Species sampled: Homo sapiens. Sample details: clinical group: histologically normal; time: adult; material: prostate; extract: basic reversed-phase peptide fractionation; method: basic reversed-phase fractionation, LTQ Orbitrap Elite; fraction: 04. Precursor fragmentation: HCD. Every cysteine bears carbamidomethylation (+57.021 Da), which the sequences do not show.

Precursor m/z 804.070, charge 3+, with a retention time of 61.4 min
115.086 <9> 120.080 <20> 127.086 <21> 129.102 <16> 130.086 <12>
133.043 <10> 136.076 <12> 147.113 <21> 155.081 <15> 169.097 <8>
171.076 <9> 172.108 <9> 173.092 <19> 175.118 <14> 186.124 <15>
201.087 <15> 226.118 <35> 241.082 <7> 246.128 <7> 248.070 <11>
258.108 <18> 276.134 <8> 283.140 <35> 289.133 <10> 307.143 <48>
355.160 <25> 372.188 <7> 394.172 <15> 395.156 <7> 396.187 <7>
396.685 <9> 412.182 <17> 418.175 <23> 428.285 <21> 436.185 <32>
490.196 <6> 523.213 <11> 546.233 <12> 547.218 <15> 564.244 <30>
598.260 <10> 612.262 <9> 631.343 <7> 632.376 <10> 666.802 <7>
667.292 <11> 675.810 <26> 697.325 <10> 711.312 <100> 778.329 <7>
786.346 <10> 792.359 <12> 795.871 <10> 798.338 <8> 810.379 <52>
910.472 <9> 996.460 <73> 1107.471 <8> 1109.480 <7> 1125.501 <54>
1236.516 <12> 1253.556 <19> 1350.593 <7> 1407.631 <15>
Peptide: YIQKLRAEGPQEWVFQECK at M+1
Estimated confidence: fairly high
Elemental formula: C109H165N29O31S
Monoisotopic mass: 2408.1947 Da
Share of listed intensity explained: 74%
Backbone bonds with an ion: 11 of 18
Organism: Homo sapiens
Annotated peaks:
120.080,F immonium
127.086,internal GP-28
129.102,y1-18
130.086,y1-17
133.043,C(cam) immonium
136.076,Y immonium
147.113,y1
155.081,internal GP
173.092,internal AE-28
201.087,internal AE
226.118,internal PQ
258.108,internal QE
276.134,internal FQ
283.140,internal GPQ
289.133,y2-18
307.143,y2
355.160,internal PQE
396.685,y6-18^2+
412.182,internal EGPQ
418.175,y3-18
436.185,y3
546.233,y4-18
547.218,y4-17
564.244,y4
666.802,y10-18^2+
667.292,y10-17^2+
675.810,y10^2+
711.312,y5
810.379,y6
996.460,y7
1125.501,y8
1253.556,y9
1407.631,y11